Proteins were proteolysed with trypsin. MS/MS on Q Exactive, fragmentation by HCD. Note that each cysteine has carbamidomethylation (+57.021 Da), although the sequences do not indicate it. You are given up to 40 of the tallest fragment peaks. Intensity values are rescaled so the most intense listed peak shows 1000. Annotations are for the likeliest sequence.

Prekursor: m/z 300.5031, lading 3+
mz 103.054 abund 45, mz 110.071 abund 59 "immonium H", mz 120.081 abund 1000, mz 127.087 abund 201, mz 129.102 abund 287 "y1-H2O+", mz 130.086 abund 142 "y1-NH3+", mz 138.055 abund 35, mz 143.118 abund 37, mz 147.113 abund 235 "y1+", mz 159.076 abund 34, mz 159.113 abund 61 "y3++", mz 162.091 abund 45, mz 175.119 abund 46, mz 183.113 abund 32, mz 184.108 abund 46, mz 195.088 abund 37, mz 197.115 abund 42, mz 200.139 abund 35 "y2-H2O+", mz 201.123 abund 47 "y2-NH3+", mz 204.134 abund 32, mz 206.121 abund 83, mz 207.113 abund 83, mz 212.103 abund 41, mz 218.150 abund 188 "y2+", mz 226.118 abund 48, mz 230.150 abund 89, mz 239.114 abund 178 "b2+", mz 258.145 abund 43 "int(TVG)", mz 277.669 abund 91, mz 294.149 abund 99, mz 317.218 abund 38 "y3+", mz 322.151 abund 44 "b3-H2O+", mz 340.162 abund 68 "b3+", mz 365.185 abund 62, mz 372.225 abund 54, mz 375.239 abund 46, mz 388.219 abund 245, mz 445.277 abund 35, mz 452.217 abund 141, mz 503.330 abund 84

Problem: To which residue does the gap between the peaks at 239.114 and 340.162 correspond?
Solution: The residue mass of threonine (T) is 101.048, which matches the gap of 101.048.

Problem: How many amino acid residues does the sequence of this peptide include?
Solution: The peptide is 9 residues long.

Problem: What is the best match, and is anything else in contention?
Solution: THTVGSVAK (0.99)

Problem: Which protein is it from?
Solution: Villin-1 (VIL1, P09327, Homo sapiens), residues 361 to 369 (other genes whose proteins hold it: 1).